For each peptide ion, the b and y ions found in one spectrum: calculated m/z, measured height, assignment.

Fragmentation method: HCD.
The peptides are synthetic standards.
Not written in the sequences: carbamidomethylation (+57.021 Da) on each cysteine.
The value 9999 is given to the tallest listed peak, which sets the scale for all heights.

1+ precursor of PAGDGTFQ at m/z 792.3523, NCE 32
147.076  2900 = y1
169.097  2700 = b2
226.119  2300 = b3
294.145  5800 = y2
341.146  9999 = b4
398.167  1700 = b5
452.214  400 = y4
499.215  2600 = b6
567.241  300 = y5
624.262  1300 = y6
646.283  1800 = b7
695.299  900 = y7

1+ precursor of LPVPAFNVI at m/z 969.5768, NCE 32
211.144  2199 = b2
231.170  300 = y2
310.213  1400 = b3
345.213  300 = y3
407.265  800 = b4
478.302  1400 = b5
492.282  500 = y4
625.371  1400 = b6
660.372  9999 = y6
739.414  1800 = b7
759.440  500 = y7
838.482  1500 = b8
856.493  600 = y8

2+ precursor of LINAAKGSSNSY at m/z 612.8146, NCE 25
182.081  2300 = y1
227.175  6000 = b2
269.113  2900 = y2
341.218  1999 = b3
383.156  100 = y3
412.255  1100 = b4
470.188  100 = y4
478.762  500 = b10++
483.293  700 = b5
499.731  400 = y10++
522.278  1500 = b11++
556.273  400 = y11++
611.388  100 = b6
614.242  300 = y6
742.337  1100 = y7
755.441  500 = b8
813.374  2300 = y8
842.473  300 = b9
884.411  2099 = y9
956.516  1400 = b10
998.454  9999 = y10
1043.548  1000 = b11
1111.538  400 = y11

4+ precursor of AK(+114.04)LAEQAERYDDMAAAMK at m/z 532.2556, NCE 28
147.113  1700 = y1
246.136  300 = y5++
249.655  300 = b4++
278.153  1400 = y2
314.182  2500 = b2
349.190  1899 = y3
378.206  800 = b6++
420.228  4399 = y4
427.266  2300 = b3
491.265  5497 = y5
498.303  2400 = b4
500.559  300 = y13+++
586.265  600 = y10++
622.305  1200 = y6
627.346  2700 = b5
650.787  4299 = y11++
686.305  9999 = y12++
695.341  600 = b11++
737.332  700 = y7
750.334  4099 = y13++
752.855  6601 = b12++
755.405  900 = b6
814.856  1700 = y14++
818.375  1999 = b13++
850.374  800 = y15++
853.894  400 = b14++

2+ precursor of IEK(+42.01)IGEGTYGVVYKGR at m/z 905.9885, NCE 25
175.119  500 = y1
232.140  1600 = y2
360.235  500 = y3
413.239  8798 = b3
523.299  2600 = y4
526.324  1800 = b4
622.367  1800 = y5
643.330  400 = y12++
699.872  1500 = y13++
778.457  2400 = y7
784.925  8300 = y14++
849.446  3300 = y15++
941.520  700 = y8
1042.568  1300 = y9
1099.589  5698 = y10
1189.610  500 = b11
1228.632  1300 = y11
1285.654  9999 = y12
1288.678  500 = b12
1398.738  4099 = y13

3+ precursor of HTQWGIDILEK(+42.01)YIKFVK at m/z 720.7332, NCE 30
147.113  5097 = y1
239.114  5497 = b2
305.640  700 = b5++
362.182  900 = b6++
367.172  1100 = b3
393.250  4499 = y3
484.302  2199 = y7++
521.345  4799 = y4
553.252  1100 = b4
605.366  3601 = y9++
610.273  3100 = b5
634.429  2700 = y5
661.908  700 = y10++
682.354  900 = b11++
719.421  1100 = y11++
723.357  1100 = b6
797.492  4799 = y6
804.474  1200 = y13++
838.384  9999 = b7
897.514  2400 = y14++
951.468  6098 = b8
958.009  1999 = b15++
961.543  2400 = y15++
967.598  3999 = y7
1012.067  3899 = y16++
1064.552  2099 = b9
1096.640  5400 = y8
1193.595  2700 = b10
1209.724  1300 = y9

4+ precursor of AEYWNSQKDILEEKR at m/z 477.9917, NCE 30
175.119  1100 = y1
201.087  4799 = b2
216.632  100 = y3++
281.153  200 = y4++
303.214  2199 = y2
337.695  1200 = y5++
364.150  300 = b3
394.237  1200 = y6++
415.898  400 = y10+++
432.257  1300 = y3
451.751  300 = y7++
453.912  1100 = y11+++
515.798  900 = y8++
515.939  2600 = y12+++
561.299  4299 = y4
570.293  4799 = y13+++
579.828  700 = y9++
613.307  300 = y14+++
623.344  3899 = y10++
674.383  3701 = y5
680.365  9999 = y11++
773.405  3899 = y12++
787.467  900 = y6
854.936  200 = y13++
902.494  1400 = y7
1030.589  600 = y8

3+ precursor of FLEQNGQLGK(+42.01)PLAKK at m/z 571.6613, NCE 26
147.113  200 = y1
261.160  1700 = b2
275.208  200 = y2
278.694  200 = y5++
346.245  200 = y3
390.202  200 = b3
392.258  200 = y7++
448.800  300 = y8++
518.261  100 = b4
541.340  400 = y10++
556.382  1600 = y5
598.362  1000 = y11++
662.391  1600 = y12++
726.487  200 = y6
726.912  9999 = y13++
783.454  2600 = y14++
817.384  300 = b7
896.593  600 = y8
930.468  200 = b8
987.489  100 = b9
1081.673  100 = y10
1195.716  200 = y11

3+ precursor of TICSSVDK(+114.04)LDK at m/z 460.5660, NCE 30
147.113  3798 = y1
215.139  5497 = b2
262.140  4899 = y2
309.184  500 = y4++
366.698  500 = y5++
375.170  1500 = b3
375.224  4199 = y3
416.232  500 = y6++
459.748  300 = y7++
462.202  400 = b4
503.264  200 = y8++
583.280  4399 = y9++
617.362  3999 = y4
639.822  300 = y10++
732.389  9999 = y5
831.457  3100 = y6
918.489  5297 = y7
1005.521  3100 = y8
1165.552  200 = y9

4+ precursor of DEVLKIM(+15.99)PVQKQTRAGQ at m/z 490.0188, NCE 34
147.076  6298 = y1
204.098  500 = y2
245.077  9999 = b2
275.135  400 = y3
330.675  200 = y6++
344.145  800 = b3
371.544  200 = y10+++
394.722  800 = y7++
431.236  800 = y4
458.752  600 = y8++
500.949  3501 = y13+++
508.286  700 = y9++
532.284  4599 = y5
538.643  3899 = y14+++
556.812  8500 = y10++
571.666  1200 = y15+++
585.324  800 = b5
630.330  3200 = y11++
660.342  6098 = y6
686.872  4899 = y12++
698.408  700 = b6
750.919  5097 = y13++
788.437  3300 = y7
807.461  700 = y14++
916.496  2199 = y8
1015.564  400 = y9
1112.617  3300 = y10

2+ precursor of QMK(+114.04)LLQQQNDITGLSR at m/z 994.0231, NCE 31
175.119  2500 = y1
260.106  500 = b2
262.151  3601 = y2
375.235  1100 = y3
432.257  4399 = y4
502.244  5400 = b3
533.304  7001 = y5
615.328  1400 = b4
646.388  5200 = y6
671.333  800 = b10++
728.412  1700 = b5
761.415  2199 = y7
856.471  1000 = b6
864.474  3000 = y14++
875.458  4399 = y8
929.994  500 = y15++
984.530  1200 = b7
1003.517  7699 = y9
1131.575  9599 = y10
1259.634  9999 = y11
1372.718  9398 = y12
1485.802  6401 = y13
1727.940  900 = y14